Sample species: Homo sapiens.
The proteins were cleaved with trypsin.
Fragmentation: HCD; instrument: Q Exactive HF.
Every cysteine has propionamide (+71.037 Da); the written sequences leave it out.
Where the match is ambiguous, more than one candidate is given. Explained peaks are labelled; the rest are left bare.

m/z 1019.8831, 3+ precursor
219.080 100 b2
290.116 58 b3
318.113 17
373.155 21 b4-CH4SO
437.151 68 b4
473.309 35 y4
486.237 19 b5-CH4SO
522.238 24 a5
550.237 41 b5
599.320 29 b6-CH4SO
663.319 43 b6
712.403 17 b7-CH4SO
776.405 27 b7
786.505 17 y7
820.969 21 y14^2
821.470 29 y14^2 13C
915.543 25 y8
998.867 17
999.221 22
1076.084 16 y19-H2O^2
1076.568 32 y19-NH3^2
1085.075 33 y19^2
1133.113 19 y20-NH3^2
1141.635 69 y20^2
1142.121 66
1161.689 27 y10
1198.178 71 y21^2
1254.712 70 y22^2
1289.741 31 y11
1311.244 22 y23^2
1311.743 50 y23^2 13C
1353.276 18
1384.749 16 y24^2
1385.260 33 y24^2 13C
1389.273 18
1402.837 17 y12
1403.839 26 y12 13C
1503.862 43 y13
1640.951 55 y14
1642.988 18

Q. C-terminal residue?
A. It is lysine (K).

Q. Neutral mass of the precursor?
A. Result 3056.627 Da; calc: (m/z − 1.00728) × 3.

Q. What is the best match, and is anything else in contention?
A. M[Oxidation]AAM[Oxidation]ILLIQDDAVHTLQFVETLVNLVK
Probability: 0.99
Other possibilities: none

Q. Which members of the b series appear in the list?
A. b2, b3, b4, b5, b6 and b7.